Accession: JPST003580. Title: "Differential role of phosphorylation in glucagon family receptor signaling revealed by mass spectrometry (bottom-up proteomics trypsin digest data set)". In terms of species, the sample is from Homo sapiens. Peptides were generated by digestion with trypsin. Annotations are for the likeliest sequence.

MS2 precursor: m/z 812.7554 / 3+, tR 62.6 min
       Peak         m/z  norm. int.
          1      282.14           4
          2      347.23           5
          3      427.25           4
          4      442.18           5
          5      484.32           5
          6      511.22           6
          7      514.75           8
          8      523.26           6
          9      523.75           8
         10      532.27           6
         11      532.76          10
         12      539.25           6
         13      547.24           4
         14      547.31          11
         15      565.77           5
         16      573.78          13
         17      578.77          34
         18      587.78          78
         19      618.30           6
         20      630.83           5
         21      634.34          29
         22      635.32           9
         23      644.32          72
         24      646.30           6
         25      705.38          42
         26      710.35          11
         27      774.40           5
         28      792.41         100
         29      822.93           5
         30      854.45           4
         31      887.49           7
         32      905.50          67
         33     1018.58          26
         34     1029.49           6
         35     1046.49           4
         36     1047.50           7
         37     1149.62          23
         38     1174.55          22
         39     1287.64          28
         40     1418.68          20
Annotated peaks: [(792.41, "y8"), (587.78, "b9++"), (644.32, "b10++"), (905.50, "y9"), (705.38, "y7"), (578.77, "b9-H2O++"), (634.34, "y6"), (1287.64, "b10"), (1018.58, "y10"), (1149.62, "y11"), (1174.55, "b9"), (1418.68, "b11"), (547.31, "y5"), (635.32, "b10-H2O++"), (514.75, "b8-H2O++"), (523.75, "b8++"), (887.49, "y9-H2O"), (618.30, "b4"), (774.40, "y8-H2O"), (347.23, "y3"), (822.93, "b13++"), (1046.49, "b8")]
Peptide matches:
  IFYH[Carbamidomethyl]PETTQLMILSASEATVK | 35%
  [Carbamidomethyl]-IFYHPETTQLMILSASEATVK | 25%
  none of these | 40%
Observed mass: 2435.244 Da